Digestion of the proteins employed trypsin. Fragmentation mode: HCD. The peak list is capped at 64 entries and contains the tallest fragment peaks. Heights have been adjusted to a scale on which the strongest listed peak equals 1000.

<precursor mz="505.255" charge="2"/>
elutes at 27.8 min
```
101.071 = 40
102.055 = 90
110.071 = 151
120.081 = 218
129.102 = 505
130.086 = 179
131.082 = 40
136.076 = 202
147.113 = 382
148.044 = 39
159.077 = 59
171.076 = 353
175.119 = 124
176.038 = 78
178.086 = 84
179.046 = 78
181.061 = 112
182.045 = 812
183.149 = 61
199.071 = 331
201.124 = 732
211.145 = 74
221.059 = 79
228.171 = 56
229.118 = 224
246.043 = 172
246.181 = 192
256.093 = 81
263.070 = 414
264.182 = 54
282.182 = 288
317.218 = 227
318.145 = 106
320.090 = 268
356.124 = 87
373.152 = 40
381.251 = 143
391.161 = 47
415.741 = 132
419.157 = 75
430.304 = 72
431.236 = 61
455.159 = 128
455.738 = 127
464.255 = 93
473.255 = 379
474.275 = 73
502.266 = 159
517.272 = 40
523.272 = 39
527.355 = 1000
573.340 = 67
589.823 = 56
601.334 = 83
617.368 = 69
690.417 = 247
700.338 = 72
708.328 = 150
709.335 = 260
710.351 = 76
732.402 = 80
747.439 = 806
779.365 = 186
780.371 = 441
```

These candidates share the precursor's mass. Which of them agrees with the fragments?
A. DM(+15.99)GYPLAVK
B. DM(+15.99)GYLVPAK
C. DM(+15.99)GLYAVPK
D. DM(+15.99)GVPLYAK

A

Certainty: 99%
Assigned peaks: 129.10 = y(1)-H2O; 130.09 = y(1)-NH3; 136.08 = immonium Y; 147.11 = y(1); 199.07 = b(2)-CH4SO; 228.17 = y(2)-H2O; 246.18 = y(2); 256.09 = b(3)-CH4SO; 263.07 = b(2); 264.18 = y(5)++; 282.18 = int PLA; 317.22 = y(3); 318.15 = int GYP; 320.09 = b(3); 381.25 = int PLAV; 419.16 = b(4)-CH4SO; 430.30 = y(4); 473.26 = prec-CH4SO++; 527.36 = y(5); 690.42 = y(6); 747.44 = y(7)